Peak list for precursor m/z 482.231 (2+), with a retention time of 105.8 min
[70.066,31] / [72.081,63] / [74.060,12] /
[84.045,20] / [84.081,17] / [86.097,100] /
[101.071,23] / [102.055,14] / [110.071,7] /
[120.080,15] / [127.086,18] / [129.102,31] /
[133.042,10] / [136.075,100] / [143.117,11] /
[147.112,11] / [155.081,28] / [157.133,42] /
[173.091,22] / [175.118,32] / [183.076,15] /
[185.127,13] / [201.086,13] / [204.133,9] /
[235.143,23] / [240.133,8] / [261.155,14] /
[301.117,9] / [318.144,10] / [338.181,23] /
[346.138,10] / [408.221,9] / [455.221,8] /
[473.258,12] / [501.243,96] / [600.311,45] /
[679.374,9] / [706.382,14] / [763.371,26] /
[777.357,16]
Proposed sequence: EAYVYYR
Reliability: secure
Mods: none; Calculated monoisotopic mass: 962.4498 Da; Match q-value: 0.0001; Neutral mass: 962.447 Da; Residues whose order the peaks leave open: E1-A2
Annotated peaks: 175.118 y1, 338.181 y2, 501.243 y3, 600.311 y4, 763.371 y5, 201.086 b2, 183.076 b2-H2O, 346.138 b3-H2O, 102.055 a1, 173.091 a2, 72.081 V immonium, 84.045 E-H2O immonium, 136.075 Y immonium

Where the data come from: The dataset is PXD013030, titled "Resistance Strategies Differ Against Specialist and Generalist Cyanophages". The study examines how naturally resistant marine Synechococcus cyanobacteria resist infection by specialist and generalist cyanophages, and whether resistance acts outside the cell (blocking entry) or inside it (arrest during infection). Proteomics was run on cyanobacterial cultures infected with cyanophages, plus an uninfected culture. Conditions of this sample: organism: Synechococcus; treatment: cyanophage infection. Protease for the digest: trypsin. Acquisition details: instrument Q Exactive, fragmentation HCD.